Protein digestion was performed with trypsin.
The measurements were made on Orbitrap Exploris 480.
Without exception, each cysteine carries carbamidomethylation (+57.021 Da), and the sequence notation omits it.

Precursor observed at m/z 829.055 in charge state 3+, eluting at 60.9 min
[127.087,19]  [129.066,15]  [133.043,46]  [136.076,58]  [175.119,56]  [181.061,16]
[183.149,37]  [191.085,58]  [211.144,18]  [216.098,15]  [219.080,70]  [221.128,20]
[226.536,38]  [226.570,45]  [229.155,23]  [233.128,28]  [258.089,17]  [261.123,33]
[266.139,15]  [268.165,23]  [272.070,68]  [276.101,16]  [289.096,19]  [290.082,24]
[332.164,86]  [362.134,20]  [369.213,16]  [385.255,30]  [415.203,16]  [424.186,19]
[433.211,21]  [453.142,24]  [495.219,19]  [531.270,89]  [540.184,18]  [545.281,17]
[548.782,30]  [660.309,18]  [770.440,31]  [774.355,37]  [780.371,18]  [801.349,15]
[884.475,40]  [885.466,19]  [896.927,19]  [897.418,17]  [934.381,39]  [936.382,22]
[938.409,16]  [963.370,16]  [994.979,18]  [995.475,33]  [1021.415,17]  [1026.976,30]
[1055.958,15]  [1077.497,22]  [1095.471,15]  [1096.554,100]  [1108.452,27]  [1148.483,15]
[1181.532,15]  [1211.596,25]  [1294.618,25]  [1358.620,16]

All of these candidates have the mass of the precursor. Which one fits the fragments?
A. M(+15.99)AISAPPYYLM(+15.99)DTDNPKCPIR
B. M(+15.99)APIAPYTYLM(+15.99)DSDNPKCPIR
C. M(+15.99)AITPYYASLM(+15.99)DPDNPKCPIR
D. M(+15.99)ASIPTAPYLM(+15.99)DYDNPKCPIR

C (M(+15.99)AITPYYASLM(+15.99)DPDNPKCPIR).

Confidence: 99%
Peaks accounted for: 133.043 [immonium C(cam)], 136.076 [immonium Y], 175.119 [y1], 191.085 [a2], 219.080 [b2], 268.165 [b3-CH4SO], 332.164 [b3], 369.213 [b4-CH4SO], 385.255 [y3], 415.203 [b4-H2O], 424.186 [internal-PYY], 433.211 [b4], 545.281 [y4], 548.782 [y9++], 770.440 [y6], 884.475 [y7], 896.927 [y15++], 994.979 [y17-CH4SO++], 995.475 [y17-CH4SO++ iso1], 1026.976 [y17++], 1077.497 [y18++], 1096.554 [y9], 1211.596 [y10], 1294.618 [y11-CH4SO], 1358.620 [y11]